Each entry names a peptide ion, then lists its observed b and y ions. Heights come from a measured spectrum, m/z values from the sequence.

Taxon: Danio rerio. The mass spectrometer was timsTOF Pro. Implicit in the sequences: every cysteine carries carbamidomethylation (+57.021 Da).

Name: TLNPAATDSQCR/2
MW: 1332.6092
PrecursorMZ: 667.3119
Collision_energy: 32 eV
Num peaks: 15
215.139 76 b2
329.182 97 b3
335.150 59 y2
426.235 14 b4
463.208 44 y3
497.272 76 b5
550.240 67 y4
568.309 94 b6
665.267 73 y5
669.357 22 b7
766.315 100 y6
837.352 38 y7
908.389 86 y8
1005.442 67 y9
1119.485 44 y10

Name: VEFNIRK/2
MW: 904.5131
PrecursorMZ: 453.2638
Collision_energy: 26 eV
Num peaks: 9
229.118 35 b2
303.214 92 y2
376.187 16 b3
416.298 41 y3
530.341 54 y4
603.314 28 b5
677.409 100 y5
759.415 22 b6
806.452 55 y6

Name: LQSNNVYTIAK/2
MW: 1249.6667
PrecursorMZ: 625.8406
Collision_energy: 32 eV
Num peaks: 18
218.150 92 y2
242.150 95 b2
329.182 88 b3
331.234 100 y3
432.282 84 y4
443.225 14 b4
557.268 29 b5
595.345 86 y5
656.336 30 b6
694.413 61 y6
808.456 54 y7
819.400 28 b7
920.447 12 b8
922.499 62 y8
1009.531 42 y9
1033.531 30 b9
1104.568 26 b10
1137.590 41 y10